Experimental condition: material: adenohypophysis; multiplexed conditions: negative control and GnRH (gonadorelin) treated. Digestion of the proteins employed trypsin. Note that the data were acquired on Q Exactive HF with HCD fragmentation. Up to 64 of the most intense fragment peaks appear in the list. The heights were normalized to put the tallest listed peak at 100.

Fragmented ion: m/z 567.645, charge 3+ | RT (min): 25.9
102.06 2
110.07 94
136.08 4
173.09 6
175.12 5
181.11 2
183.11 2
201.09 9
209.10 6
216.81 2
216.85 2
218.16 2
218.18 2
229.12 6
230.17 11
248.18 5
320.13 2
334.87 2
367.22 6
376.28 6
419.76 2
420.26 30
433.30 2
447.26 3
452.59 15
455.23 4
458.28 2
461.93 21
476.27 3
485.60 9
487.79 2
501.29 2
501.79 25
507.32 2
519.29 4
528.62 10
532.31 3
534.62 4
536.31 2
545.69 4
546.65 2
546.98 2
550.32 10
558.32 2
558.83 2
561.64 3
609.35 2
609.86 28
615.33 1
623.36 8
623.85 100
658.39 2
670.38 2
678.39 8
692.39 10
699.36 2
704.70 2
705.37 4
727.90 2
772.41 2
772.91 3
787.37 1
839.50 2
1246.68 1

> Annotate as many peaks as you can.
102.06 (immonium E), 110.07 (immonium H), 136.08 (immonium Y), 173.09 (int(AE-CO)), 181.11 (int(HA-CO)), 201.09 (int(AE)), 209.10 (int(HA)), 229.12 (y2-H2O+), 230.17 (tag ion), 420.26 (b3++), 455.23 (y4+), 501.79 (b4++), 550.32 (b5++), 561.64 (parent-H2O+++), 615.33 (b6-NH3++), 623.85 (b6++), 692.39 (b7++), 727.90 (b8++), 839.50 (b3+)

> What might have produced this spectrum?
[+229.1629]-HK[+229.1629]DYPFHAEV (prob. 99%)